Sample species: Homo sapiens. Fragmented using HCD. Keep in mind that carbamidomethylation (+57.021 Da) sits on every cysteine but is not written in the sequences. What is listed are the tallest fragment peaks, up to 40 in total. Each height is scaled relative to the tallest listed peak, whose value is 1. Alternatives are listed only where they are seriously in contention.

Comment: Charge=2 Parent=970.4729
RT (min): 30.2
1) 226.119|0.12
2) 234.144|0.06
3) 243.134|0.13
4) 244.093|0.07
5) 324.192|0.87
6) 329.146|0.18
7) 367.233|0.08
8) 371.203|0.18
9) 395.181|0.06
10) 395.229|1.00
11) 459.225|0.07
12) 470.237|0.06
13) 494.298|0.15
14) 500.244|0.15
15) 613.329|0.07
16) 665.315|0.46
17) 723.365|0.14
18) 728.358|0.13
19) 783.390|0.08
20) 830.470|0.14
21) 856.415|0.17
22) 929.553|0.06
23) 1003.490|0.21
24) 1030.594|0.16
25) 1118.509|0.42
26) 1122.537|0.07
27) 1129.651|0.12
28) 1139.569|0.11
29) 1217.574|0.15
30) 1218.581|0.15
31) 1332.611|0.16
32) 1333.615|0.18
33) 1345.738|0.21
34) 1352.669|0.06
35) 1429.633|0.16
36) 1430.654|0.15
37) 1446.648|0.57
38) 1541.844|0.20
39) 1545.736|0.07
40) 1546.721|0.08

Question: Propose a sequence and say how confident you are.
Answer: (pyro)-QVLAVNDVDFQDIEHSK
Reliability: almost certain, 99%
Other candidates: none

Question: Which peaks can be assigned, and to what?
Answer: 234.144 is y2 +SK; 371.203 is y3 +H; 500.244 is y4 +E; 613.329 is y5 +I; 728.358 is y6 +D; 856.415 is y7 +Q; 1003.490 is y8 +F; 1118.509 is y9 +D; 1217.574 is y10 +V; 1332.611 is y11 +D; 1446.648 is y12 +N; 324.192 is b3 +(pyro)-QVL; 395.229 is b4 +A; 494.298 is b5 +V; 723.365 is b7 +ND; 1429.633 is y12-NH3; 367.233 is a4; 243.134 is internal-IE; 244.093 is internal-QD; 329.146 is internal-VND; 1218.581 is y10 isotope; 1333.615 is y11 isotope

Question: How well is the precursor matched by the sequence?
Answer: m/z (calc) = 970.4734; error = -0.6 ppm.